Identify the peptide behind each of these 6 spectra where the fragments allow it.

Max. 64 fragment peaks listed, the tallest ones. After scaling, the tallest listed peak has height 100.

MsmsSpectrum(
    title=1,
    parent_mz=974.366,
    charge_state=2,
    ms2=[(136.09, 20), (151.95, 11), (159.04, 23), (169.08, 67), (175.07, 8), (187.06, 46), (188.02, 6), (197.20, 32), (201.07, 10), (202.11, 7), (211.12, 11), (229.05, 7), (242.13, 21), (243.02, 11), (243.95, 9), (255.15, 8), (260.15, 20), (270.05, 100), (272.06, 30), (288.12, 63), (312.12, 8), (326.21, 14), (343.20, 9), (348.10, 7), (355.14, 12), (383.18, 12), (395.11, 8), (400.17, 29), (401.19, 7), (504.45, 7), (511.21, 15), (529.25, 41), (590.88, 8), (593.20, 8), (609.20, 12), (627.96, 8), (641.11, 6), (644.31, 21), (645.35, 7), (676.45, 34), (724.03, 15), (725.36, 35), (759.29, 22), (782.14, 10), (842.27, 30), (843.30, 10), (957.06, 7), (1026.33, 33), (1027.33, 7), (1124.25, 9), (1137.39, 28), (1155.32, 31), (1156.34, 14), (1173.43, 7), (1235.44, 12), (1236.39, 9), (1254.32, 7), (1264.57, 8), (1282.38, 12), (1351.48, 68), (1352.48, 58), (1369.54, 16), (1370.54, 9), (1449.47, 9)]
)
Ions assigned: 175.07 -> y1 +R, 272.06 -> y2 +P, 343.20 -> y3 +A, 400.17 -> y4 +G, 529.25 -> y5 +E, 644.31 -> y6 +D, 759.29 -> y7 +D, 1351.48 -> y11, 676.45 -> y11(2+), 187.06 -> b2 +DA, 288.12 -> b3 +T, 401.19 -> b4 +I, 255.15 -> y2-17, 326.21 -> y3-17, 511.21 -> y5-18, 842.27 -> y8-98, 1124.25 -> y10-98, 1449.47 -> y13-98, 725.36 -> y13-98(2+), 169.08 -> b2-18, 270.05 -> b3-18, 159.04 -> a2, 260.15 -> a3, 383.18 -> b4-18 or y4-17, 645.35 -> y6 13C, 843.30 -> y8-98 13C
Assignment: DATIPVES[+79.9663]DT[+79.9663]DDEGAPR
Assignment confidence: 98%
Lower-ranked matches: none close

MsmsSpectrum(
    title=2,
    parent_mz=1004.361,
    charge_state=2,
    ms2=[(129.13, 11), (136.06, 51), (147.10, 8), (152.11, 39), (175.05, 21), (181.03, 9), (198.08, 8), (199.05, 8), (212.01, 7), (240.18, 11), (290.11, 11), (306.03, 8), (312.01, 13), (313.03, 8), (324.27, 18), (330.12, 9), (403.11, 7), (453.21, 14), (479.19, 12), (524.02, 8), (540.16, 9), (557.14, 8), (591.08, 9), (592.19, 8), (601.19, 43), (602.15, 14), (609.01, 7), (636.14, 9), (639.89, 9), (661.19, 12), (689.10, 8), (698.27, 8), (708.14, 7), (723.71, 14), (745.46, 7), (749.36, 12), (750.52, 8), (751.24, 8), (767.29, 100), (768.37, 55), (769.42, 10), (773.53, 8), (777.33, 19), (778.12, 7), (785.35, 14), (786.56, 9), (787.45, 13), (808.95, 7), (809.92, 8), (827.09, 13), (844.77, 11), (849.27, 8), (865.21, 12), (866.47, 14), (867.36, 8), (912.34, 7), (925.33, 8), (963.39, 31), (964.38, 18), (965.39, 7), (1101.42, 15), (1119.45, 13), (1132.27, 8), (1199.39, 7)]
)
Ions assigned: 175.05 -> y1 +R, 290.11 -> y2 +D, 403.11 -> y3 +L, 601.19 -> y5 +PT, 865.21 -> y7 +PS[+79.9663], 698.27 -> y11(2+), 827.09 -> y13(2+) +KE, 751.24 -> y6-17, 767.29 -> y7-98, 866.47 -> y8-98, 963.39 -> y9-98, 849.27 -> b7-98, 602.15 -> y5 13C, 867.36 -> y8-98 13C
Assignment: T[+79.9663]SSKES[+79.9663]S[+79.9663]PVPS[+79.9663]PTLDR
Assignment confidence: 25%
Lower-ranked matches: TSS[+79.9663]KES[+79.9663]S[+79.9663]PVPS[+79.9663]PTLDR (confidence 25%); TS[+79.9663]SKES[+79.9663]S[+79.9663]PVPS[+79.9663]PTLDR (confidence 20%); T[+79.9663]SS[+79.9663]KESS[+79.9663]PVPS[+79.9663]PTLDR (confidence 10%)
Localization is not certain.

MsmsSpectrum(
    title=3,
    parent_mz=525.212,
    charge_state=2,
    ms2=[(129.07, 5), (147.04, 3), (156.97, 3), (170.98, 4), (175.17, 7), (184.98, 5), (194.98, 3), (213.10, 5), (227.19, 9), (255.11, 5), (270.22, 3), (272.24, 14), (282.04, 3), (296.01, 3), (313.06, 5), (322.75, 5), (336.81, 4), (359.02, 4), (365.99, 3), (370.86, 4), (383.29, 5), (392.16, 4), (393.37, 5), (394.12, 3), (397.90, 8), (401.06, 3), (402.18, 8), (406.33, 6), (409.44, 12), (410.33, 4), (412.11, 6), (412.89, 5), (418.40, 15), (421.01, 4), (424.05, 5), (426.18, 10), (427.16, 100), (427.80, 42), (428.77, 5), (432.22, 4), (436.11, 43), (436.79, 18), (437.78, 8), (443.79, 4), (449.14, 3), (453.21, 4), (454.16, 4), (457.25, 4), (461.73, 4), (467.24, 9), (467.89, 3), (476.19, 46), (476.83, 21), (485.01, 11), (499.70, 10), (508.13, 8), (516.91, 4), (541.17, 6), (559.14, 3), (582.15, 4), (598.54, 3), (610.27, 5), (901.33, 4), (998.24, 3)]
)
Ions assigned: 175.17 -> y1 +R, 272.24 -> y2 +P, 508.13 -> y4-18, 541.17 -> y5-98, 227.19 -> b2-17, 313.06 -> b3-98, 426.18 -> b4-98, 383.29 -> a3, 476.19 -> prec-98(2+)
Assignment: SRS[+79.9663]LSS[+79.9663]PR
Assignment confidence: 55%
Lower-ranked matches: S[+79.9663]RSLSS[+79.9663]PR (confidence 20%); SRSLS[+79.9663]S[+79.9663]PR (confidence 15%); SRS[+79.9663]LS[+79.9663]SPR (confidence 5%)
Localization is not certain.

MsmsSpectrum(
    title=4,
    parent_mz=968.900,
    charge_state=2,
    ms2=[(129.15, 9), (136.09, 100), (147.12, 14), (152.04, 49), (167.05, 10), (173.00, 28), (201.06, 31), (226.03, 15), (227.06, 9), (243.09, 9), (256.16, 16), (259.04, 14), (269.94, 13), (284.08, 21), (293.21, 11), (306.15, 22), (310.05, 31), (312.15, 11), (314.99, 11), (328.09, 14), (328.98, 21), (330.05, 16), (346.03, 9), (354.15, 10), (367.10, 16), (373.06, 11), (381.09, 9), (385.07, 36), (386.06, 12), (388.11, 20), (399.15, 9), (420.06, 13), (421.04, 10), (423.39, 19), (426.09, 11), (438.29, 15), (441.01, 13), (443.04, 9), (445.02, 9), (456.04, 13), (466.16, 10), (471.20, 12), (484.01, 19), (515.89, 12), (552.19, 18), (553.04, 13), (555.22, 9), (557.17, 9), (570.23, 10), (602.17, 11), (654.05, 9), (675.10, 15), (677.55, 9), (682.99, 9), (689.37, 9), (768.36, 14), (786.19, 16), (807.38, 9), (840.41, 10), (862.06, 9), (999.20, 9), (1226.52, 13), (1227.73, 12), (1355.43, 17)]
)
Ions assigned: 147.12 -> y1 +K, 310.05 -> y2 +Y, 423.39 -> y3 +L, 552.19 -> y4 +E, 768.36 -> y6 +SE, 1226.52 -> y10, 1355.43 -> y11 +E, 201.06 -> b2 +SL, 840.41 -> b7, 269.94 -> b3-98, 385.07 -> b4-98, 173.00 -> a2, 136.09 -> immonium Y, 386.06 -> b4-98 13C
Assignment: SLS[+79.9663]DVEEEEASEELYK
Assignment confidence: 85%
Lower-ranked matches: S[+79.9663]LSDVEEEEASEELYK (confidence 10%)
Localization is not certain.

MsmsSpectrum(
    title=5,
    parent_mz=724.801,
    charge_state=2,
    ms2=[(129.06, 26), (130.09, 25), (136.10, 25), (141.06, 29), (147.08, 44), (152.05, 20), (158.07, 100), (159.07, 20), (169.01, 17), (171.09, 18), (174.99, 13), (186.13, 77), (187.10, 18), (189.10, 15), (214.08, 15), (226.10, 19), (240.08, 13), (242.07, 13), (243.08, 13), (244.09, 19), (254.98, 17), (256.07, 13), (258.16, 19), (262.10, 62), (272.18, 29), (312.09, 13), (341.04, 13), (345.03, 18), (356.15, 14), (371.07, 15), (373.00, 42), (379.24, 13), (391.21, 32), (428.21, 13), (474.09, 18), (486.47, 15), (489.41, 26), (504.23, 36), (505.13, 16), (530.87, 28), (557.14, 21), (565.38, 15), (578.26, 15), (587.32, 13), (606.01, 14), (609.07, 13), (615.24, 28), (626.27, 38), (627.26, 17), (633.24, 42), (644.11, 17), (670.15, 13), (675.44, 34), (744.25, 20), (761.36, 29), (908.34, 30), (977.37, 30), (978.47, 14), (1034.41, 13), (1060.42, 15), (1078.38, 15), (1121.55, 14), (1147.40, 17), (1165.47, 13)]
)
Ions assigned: 147.08 -> y1 +K, 262.10 -> y2 +D, 391.21 -> y3 +E, 504.23 -> y4 +L, 633.24 -> y5 +E, 761.36 -> y6 +Q, 908.34 -> y7 +F, 186.13 -> b2 +NA, 129.06 -> y1-18, 244.09 -> y2-18, 615.24 -> y5-18, 977.37 -> y8-98, 1078.38 -> y9-98, 1165.47 -> y10-98, 169.01 -> b2-17, 254.98 -> b3-18, 356.15 -> b4-18, 670.15 -> b6-18, 158.07 -> a2, 675.44 -> prec-98(2+), 505.13 -> y4 13C, 978.47 -> y8-98 13C
Assignment: NASTS[+79.9663]FQELEDK
Assignment confidence: 70%
Lower-ranked matches: NAS[+79.9663]TSFQELEDK (confidence 15%); NAST[+79.9663]SFQELEDK (confidence 10%)
Localization is not certain.

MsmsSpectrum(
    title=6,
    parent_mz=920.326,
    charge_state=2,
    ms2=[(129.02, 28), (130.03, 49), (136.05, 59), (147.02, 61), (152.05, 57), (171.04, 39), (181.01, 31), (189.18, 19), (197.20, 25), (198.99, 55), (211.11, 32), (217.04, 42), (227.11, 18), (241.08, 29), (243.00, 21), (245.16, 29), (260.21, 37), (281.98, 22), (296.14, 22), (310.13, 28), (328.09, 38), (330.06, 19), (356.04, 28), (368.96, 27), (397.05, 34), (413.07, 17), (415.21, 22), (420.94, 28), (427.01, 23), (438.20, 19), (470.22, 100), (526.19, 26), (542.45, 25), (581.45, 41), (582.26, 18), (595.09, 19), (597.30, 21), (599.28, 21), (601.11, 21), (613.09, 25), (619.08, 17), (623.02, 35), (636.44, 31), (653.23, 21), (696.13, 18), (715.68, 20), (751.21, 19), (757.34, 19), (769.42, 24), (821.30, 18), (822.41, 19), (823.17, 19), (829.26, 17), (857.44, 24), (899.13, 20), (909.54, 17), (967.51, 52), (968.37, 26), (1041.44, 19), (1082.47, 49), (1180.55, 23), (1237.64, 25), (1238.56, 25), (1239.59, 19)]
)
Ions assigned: 147.02 -> y1 +K, 260.21 -> y2 +I, 470.22 -> y4 +PL, 599.28 -> y5 +E, 829.26 -> y7 +DD, 542.45 -> y9(2+) +SS[+79.9663], 217.04 -> b2 +ES, 757.34 -> b6, 129.02 -> y1-18, 198.99 -> b2-18, 328.09 -> b3-18, 189.18 -> a2, 415.21 -> b4-98 or y7(2+)
Assignment: ESES[+79.9663]EDSS[+79.9663]DDEPLIK
Assignment confidence: 35%
Lower-ranked matches: ESESEDS[+79.9663]S[+79.9663]DDEPLIK (confidence 30%); ESES[+79.9663]EDS[+79.9663]SDDEPLIK (confidence 25%); ES[+79.9663]ESEDSS[+79.9663]DDEPLIK (confidence 5%)
Localization is not certain.

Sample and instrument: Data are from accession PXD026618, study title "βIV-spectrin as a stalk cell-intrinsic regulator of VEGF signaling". The sample was prepared from Mus musculus. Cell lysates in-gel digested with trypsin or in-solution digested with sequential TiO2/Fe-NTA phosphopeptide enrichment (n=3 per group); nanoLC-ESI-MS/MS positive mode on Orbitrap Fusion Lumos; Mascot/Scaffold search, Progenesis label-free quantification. MS instrument: Orbitrap Fusion Lumos. Fragment tolerance: 0.5 m/z.